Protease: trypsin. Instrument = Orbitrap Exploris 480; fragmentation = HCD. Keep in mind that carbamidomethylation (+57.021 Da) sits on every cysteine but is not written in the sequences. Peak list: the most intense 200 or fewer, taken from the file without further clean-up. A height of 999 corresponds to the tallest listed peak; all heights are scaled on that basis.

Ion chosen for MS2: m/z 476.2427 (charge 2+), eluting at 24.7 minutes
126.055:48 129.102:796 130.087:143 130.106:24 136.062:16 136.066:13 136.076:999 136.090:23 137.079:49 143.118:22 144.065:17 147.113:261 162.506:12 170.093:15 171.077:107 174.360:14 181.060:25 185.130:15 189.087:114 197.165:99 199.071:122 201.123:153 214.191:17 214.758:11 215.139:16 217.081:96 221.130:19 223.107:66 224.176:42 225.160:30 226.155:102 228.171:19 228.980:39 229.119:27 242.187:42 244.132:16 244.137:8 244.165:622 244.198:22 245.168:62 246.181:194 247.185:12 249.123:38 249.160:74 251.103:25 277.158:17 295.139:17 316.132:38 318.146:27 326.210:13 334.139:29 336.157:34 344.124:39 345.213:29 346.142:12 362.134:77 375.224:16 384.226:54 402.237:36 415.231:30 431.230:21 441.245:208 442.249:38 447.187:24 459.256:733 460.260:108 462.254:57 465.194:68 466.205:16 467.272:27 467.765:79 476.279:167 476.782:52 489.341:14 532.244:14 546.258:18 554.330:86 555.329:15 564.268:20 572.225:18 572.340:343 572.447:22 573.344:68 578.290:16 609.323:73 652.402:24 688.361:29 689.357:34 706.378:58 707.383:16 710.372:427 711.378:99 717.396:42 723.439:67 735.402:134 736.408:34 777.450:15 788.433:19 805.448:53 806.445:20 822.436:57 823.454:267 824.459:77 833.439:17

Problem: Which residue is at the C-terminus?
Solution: Lysine, symbol K.

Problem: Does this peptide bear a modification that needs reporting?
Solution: None.

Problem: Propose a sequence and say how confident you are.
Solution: ESYLGGTPK
Estimated confidence: 99%
Other candidates: none

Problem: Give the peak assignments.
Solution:
mz,ion
129.102,y1-H2O
130.087,y1-NH3
130.106,y1-H2O iso1
136.076,imm. Y
137.079,imm. Y iso1
147.113,y1
189.087,a2
199.071,b2-H2O
217.081,b2
223.107,internal-SY-CO
226.155,y2-H2O
244.165,y2
245.168,y2 iso1
251.103,internal-SY
345.213,y3
362.134,b3-H2O
384.226,y4-H2O
402.237,y4
441.245,y5-H2O
442.249,y5-H2O iso1
459.256,y5
460.260,y5 iso1
532.244,b5-H2O
554.330,y6-H2O
555.329,y6-H2O iso1
572.340,y6
573.344,y6 iso1
717.396,y7-H2O
735.402,y7
736.408,y7 iso1
822.436,y8
Another precursor seems to contribute: KLTFSEVK (2+), giving b2 242.187, y2 246.181, y3 375.224, y4 462.254, y5 609.323, b6 706.378, y6 710.372, b7 805.448, y7 823.454